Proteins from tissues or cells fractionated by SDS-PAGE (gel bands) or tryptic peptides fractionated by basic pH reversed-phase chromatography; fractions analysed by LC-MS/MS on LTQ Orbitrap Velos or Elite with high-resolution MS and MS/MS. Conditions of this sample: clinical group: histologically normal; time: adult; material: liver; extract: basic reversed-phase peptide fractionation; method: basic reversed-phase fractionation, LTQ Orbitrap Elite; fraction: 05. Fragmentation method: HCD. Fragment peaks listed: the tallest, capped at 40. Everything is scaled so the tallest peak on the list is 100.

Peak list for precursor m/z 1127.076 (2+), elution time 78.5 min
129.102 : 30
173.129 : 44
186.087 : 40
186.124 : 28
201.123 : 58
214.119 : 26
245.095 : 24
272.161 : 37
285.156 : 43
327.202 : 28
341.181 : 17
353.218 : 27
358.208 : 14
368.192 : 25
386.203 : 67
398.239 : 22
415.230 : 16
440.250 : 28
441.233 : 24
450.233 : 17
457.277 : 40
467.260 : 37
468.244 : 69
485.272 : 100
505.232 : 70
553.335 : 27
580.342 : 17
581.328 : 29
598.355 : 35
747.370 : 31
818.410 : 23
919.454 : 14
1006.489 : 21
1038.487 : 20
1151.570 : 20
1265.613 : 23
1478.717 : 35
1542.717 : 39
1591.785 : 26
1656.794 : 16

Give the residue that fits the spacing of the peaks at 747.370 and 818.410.
That is a gap of 71.040, so it matches alanine (A) (residue mass 71.037).

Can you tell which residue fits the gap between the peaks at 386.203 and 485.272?
The distance between the peaks is 99.069, which fits the residue mass of valine (V), 99.068.

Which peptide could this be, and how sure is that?
SLANVILGGYGTTSTAGGKPM[Oxidation]EI
Confidence: 99%

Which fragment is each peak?
173.129	a2
186.087	internal-AN
186.124	internal-GK
201.123	b2
214.119	internal-NV
245.095	internal-PM[Oxidation]
272.161	b3
285.156	internal-ANV
327.202	internal-NVI
358.208	a4
368.192	b4-H2O
386.203	b4
398.239	internal-LANV
441.233	y4-CH4SO
457.277	a5
467.260	b5-H2O
468.244	b5-NH3
485.272	b5
505.232	y4
580.342	b6-H2O
581.328	b6-NH3
598.355	b6
747.370	y7
818.410	y8
919.454	y9
1006.489	y10
1265.613	y13
1478.717	y16-CH4SO
1542.717	y16
1591.785	y17-CH4SO

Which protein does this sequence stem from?
NAD(P) transhydrogenase, mitochondrial (NNT, Q13423), residues 883 to 905.